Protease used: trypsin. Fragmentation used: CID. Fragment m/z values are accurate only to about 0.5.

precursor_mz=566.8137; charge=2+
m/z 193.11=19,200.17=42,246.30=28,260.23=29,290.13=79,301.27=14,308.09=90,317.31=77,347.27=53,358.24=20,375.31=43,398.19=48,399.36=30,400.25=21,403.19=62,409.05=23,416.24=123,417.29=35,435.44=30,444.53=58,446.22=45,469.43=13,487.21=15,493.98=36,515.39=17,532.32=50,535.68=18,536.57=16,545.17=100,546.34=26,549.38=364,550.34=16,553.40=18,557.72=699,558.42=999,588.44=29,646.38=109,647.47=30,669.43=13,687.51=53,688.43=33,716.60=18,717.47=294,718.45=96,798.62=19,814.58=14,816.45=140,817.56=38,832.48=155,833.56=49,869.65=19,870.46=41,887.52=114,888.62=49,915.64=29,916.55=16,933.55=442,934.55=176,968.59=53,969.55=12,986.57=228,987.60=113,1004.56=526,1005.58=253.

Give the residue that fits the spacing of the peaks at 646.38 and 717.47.
Delta = 71.09; match: alanine (A) (residue mass 71.04).

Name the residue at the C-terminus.
Lysine, i.e. K.

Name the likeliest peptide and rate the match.
KATDATVEAVK (confidence 99%)

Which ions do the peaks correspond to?
* 557.72 = prec-H2O²⁺
* 1004.56 = y10
* 933.55 = y9
* 717.47 = y7
* 1005.58 = y10 iso1
* 986.57 = b10
* 934.55 = y9 iso1
* 832.48 = y8
* 816.45 = b8
* 416.24 = b4
* 887.52 = b9
* 987.60 = b10 iso1
* 646.38 = y6
* 718.45 = y7 iso1
* 317.31 = y3
* 968.59 = b10-H2O
* 687.51 = b7
* 833.56 = y8 iso1
* 888.62 = b9 iso1
* 398.19 = b4-H2O
* 446.22 = y4
* 200.17 = b2
* 870.46 = b9-NH3
* 817.56 = b8 iso1
* 417.29 = b4 iso1
* 647.47 = y6 iso1
* 915.64 = y9-H2O
* 588.44 = b6
* 246.30 = y2
* 301.27 = b3
* 669.43 = b7-H2O